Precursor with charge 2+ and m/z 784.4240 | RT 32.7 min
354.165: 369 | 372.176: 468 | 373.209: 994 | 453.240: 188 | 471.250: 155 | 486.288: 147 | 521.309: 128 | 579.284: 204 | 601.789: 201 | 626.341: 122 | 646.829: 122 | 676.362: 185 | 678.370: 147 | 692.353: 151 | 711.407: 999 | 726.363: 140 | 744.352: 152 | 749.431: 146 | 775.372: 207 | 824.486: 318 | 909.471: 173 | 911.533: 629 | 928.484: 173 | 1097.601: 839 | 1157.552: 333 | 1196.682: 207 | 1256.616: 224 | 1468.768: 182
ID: EIEVWSLPGAIPEK
Chance of being right: 0.99
Next best: none
Mods: none | Monoisotopic mass: 1566.8294 Da | Precursor mass error: +2.6 ppm | Intensity explained: 66% | Backbone bonds with an ion: 7 of 13 | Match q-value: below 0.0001 | Taxon: Myxococcus xanthus | Order taken from the database: E1-E3, P8-A10, P12-K14
Assigned peaks: 373.209 (y3); 486.288 (y4); 711.407 (y7); 824.486 (y8); 911.533 (y9); 1097.601 (y10); 1196.682 (y11); 372.176 (b3); 471.250 (b4); 744.352 (b6); 354.165 (b3-H2O); 453.240 (b4-H2O)

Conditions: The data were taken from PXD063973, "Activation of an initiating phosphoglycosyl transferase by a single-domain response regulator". Sample source (organism): Myxococcus xanthus DK 1622. Conditions of this sample: strain: DK1622 background; material: cells. Proteins were cut into peptides with trypsin. These are HCD spectra acquired on Orbitrap Exploris 480.